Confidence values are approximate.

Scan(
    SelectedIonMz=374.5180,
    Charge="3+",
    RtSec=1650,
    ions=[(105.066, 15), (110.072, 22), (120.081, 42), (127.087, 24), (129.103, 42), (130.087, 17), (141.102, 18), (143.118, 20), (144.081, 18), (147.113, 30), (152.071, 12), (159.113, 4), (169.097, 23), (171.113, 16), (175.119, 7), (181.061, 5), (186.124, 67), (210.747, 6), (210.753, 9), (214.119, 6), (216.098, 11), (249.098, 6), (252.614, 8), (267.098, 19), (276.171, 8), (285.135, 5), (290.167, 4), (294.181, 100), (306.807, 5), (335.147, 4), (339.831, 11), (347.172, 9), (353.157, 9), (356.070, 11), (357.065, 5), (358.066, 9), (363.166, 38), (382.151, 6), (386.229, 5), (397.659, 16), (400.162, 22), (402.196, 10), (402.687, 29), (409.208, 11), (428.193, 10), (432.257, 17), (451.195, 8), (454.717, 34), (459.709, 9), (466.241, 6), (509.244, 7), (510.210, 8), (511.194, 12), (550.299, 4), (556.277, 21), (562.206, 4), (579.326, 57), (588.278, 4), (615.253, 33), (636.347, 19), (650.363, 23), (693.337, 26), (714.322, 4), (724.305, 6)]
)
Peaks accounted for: 110.07 is imm. H, 120.08 is imm. F, 129.10 is y_1-H2O, 130.09 is y_1-NH3, 147.11 is y_1, 186.12 is a_2, 214.12 is b_2, 276.17 is y_2-H2O, 294.18 is y_2, 335.15 is int SQH-H2O, 347.17 is y_5 2+, 353.16 is int SQH, 400.16 is int HFD, 402.20 is y_6-H2O 2+, 402.69 is y_6-NH3 2+, 409.21 is y_3, 454.72 is y_7 2+, 556.28 is y_4, 693.34 is y_5
ID: NVSQHFDFK
Confidence: 99%
Modifications: none
Monoisotopic mass: 1120.5302 Da
Error: +1.8 ppm
Bonds covered: 6 of 8
Organism: Homo sapiens
Stretches of unproven order: N1-V2, S3-Q4

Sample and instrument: Sample: Homo sapiens. Recorded for this sample: strain: U2OS; material: cells; method: Q Exactive HF; fraction: F4. Enzyme used for proteolysis: trypsin. Acquired with HCD fragmentation.